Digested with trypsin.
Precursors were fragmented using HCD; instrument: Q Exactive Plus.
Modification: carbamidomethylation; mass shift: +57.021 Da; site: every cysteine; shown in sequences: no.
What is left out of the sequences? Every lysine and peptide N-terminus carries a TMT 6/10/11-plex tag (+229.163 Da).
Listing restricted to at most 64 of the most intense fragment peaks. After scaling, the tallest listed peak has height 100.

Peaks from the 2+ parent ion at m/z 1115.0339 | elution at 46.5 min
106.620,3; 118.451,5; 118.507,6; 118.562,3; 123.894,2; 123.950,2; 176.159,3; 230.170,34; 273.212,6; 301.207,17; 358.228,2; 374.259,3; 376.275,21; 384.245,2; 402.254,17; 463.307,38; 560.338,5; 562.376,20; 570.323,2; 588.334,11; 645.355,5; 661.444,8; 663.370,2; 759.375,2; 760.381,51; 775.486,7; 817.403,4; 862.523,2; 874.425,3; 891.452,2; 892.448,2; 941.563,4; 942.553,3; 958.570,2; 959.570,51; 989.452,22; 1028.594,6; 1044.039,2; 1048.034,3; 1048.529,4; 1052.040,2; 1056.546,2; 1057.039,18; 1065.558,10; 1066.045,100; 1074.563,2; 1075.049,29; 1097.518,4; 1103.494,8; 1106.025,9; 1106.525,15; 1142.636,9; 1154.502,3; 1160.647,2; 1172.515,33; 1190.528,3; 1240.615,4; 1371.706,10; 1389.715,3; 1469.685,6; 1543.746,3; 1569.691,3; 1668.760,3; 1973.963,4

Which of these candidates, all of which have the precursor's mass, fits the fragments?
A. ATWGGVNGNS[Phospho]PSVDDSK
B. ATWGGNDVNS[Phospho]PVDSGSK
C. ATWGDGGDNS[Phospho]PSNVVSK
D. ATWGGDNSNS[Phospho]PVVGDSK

C, that is, ATWGDGGDNS[Phospho]PSNVVSK. The number of matched b and y ions is 6 for A, 6 for B, 18 for C and 7 for D.

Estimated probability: 99%
Explained peaks: 376.275 = y1; 463.307 = y2; 562.376 = y3; 661.444 = y4; 775.486 = y5; 862.523 = y6; 959.570 = y7; 1240.615 = y9; 1469.685 = y12; 301.207 = b1; 402.254 = b2; 588.334 = b3; 645.355 = b4; 760.381 = b5; 817.403 = b6; 874.425 = b7; 989.452 = b8; 1103.494 = b9; 941.563 = y7-H2O; 942.553 = y7-NH3; 1028.594 = y8-H3PO4; 1142.636 = y9-H3PO4; 1371.706 = y12-H3PO4; 1543.746 = y14-H3PO4; 384.245 = b2-H2O; 570.323 = b3-H2O; 1172.515 = b10-H3PO4; 273.212 = a1; 374.259 = a2; 560.338 = a3; 1066.045 = precursor-H3PO4^2; 1106.025 = precursor-H2O^2; 1106.525 = precursor-NH3^2; 230.170 = whole tag